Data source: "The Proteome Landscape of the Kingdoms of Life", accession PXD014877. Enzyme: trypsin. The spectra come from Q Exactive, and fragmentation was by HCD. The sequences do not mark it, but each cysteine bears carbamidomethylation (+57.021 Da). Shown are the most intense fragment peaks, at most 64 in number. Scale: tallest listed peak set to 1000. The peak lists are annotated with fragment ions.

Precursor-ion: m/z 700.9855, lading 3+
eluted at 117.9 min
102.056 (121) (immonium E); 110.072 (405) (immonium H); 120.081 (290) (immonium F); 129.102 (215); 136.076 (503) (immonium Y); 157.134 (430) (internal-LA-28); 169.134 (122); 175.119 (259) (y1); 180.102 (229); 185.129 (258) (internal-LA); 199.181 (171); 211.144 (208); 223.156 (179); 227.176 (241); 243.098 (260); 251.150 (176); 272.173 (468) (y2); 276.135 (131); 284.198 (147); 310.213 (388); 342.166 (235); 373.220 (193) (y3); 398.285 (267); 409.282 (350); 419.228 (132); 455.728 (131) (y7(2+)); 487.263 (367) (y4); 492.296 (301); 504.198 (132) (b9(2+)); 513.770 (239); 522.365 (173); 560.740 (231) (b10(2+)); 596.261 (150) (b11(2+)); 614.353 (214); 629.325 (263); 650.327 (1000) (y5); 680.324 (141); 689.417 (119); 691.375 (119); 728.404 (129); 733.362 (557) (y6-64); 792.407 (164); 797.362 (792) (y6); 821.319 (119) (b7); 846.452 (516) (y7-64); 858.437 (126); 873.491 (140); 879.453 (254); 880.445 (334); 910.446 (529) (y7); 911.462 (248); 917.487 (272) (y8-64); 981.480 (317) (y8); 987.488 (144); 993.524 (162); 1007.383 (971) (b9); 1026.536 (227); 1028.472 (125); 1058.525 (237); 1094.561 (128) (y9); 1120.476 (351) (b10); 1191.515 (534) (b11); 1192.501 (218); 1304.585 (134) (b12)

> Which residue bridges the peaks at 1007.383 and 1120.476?
Measured gap 113.093 versus residue mass 113.084: a match to leucine or isoleucine (L/I).

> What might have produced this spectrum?
- YDNHGSFGELALM[Oxidation]YNTPR | 99%